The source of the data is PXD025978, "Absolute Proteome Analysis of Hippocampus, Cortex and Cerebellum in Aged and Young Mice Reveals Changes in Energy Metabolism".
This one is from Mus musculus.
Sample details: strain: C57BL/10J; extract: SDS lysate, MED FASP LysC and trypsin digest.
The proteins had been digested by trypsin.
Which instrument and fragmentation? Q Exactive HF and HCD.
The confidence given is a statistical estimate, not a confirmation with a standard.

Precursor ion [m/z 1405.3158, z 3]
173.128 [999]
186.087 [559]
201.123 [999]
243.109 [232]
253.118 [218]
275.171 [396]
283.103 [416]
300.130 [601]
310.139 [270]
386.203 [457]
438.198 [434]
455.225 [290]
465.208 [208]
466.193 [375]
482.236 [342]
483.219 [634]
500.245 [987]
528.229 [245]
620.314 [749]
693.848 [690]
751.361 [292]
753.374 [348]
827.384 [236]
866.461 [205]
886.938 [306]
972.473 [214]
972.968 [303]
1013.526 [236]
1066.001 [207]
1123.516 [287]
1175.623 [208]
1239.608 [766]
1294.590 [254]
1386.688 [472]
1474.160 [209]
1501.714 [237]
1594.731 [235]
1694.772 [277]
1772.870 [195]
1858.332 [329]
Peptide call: SLGQNPTEAELQDMINEVDADGNGTIDFPEFLTM[Oxidation]MARK (confidence 45%) or SLGQNPTEAELQDMINEVDADGNGTIDFPEFLTMM[Oxidation]ARK (confidence 45%)
Peak assignments (top candidate):
y6: 753.37
y7: 866.46
y8: 1013.53
y10++: 620.31
y11: 1386.69
y11++: 693.85
y12: 1501.71
y12++: 751.36
y15: 1772.87
y15++: 886.94
y17++: 972.47
b2: 201.12
b4: 386.20
b5: 500.25
b8: 827.38
y10-CH4SO: 1175.62
b5-H2O: 482.24
b5-NH3: 483.22
b11-NH3: 1123.52
a2: 173.13
internal-GQ: 186.09
internal-QN: 243.11
internal-GQN: 300.13
internal-PTEAE: 528.23
y17++ isotope: 972.97